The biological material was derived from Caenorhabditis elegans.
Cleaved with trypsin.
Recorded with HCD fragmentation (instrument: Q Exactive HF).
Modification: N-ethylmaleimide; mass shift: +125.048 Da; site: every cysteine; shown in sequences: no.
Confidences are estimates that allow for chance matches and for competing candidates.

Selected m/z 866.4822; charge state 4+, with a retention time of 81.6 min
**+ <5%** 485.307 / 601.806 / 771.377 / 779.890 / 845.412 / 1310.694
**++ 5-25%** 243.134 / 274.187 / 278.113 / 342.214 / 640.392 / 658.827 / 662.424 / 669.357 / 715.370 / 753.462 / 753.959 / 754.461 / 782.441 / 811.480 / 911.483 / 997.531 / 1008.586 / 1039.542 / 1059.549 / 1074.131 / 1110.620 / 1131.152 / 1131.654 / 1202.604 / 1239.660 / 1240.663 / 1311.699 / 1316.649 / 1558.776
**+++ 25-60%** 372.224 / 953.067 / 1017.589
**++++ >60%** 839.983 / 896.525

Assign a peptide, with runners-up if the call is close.
KVNPTELEQYNIEILGDNLIVIRLPQGEVR [almost certain]

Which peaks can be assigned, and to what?
243.134 EL internal; 274.187 y2; 278.113 YN internal; 342.214 b3; 601.806 b10++; 640.392 y11++; 658.827 b11++; 669.357 b6; 715.370 b12++; 753.959 y13++; 754.461 y13++ 13C; 771.377 b13-NH3++; 779.890 b13++; 782.441 b7; 811.480 y14++; 839.983 y15++; 896.525 y16++; 911.483 b8; 953.067 y17++; 1008.586 y18-H2O++; 1017.589 y18++; 1039.542 b9; 1074.131 y19++; 1131.152 y20++; 1131.654 y20++ 13C; 1202.604 b10; 1316.649 b11; 1558.776 b13

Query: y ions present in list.
y2, y11, y13, y14, y15, y16, y17, y18, y19 and y20.

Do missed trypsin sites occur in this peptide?
2 missed: after K1 and R23.

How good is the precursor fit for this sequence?
That is an error of +3.3 ppm, since the calculated m/z is 866.4793.